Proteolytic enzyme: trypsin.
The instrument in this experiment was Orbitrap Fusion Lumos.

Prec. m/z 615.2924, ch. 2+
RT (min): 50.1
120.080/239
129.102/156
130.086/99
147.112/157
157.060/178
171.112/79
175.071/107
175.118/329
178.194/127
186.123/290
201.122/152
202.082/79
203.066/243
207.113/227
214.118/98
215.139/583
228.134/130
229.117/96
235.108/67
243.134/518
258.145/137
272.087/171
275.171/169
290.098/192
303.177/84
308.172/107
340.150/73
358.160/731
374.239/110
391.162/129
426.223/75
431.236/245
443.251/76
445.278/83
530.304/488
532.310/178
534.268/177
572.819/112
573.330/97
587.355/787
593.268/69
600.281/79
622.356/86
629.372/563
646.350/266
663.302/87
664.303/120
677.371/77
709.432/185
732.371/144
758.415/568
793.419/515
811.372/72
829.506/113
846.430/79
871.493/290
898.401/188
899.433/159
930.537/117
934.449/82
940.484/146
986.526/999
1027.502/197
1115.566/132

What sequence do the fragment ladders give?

The 2+ precursor at m/z 615.2924 corresponds to a neutral mass of 1228.570 Da.

y ladder, read from the C-terminal end, beginning with water plus a proton (19.018):
y1 147.112: +128.094 = K
y2 275.171: +128.059 = Q
y3 374.239: +99.068 = V
y4 445.278: +71.039 = A
y5 532.310: +87.032 = S
y6 646.350: +114.040 = N
y7 793.419: +147.069 = F
y8 940.484: +147.065 = F
y9 1027.502: +87.018 = S
The gap from the last y ion to the whole peptide (MH+) is 202.08, which corresponds to a mass that would fit A + M, or D + S, or T + T

Stepping through the b ions from the N-terminus, beginning from a proton (1.007):
b2 203.066: +202.059 = a mass that would fit A + M, or D + S
b3 290.098: +87.032 = S

The steps fix {202.059}SFFNSAVQK, where a mass stands for residues that they leave open.

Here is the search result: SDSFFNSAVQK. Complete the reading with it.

SD weighs 202.059, for the gap of 202.059.
Total: 1228.572 Da calculated, 1228.570 Da from the precursor.

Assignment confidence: 0.99
Ion assignments: 147.112 is y1 +K, 275.171 is y2 +Q, 374.239 is y3 +V, 445.278 is y4 +A, 532.310 is y5 +S, 646.350 is y6 +N, 793.419 is y7 +F, 940.484 is y8 +F, 1027.502 is y9 +S, 203.066 is b2 +SD, 290.098 is b3 +S, 129.102 is y1-H2O, 130.086 is y1-NH3, 258.145 is y2-NH3, 272.087 is b3-H2O, 175.071 is a2, 120.080 is Imm-F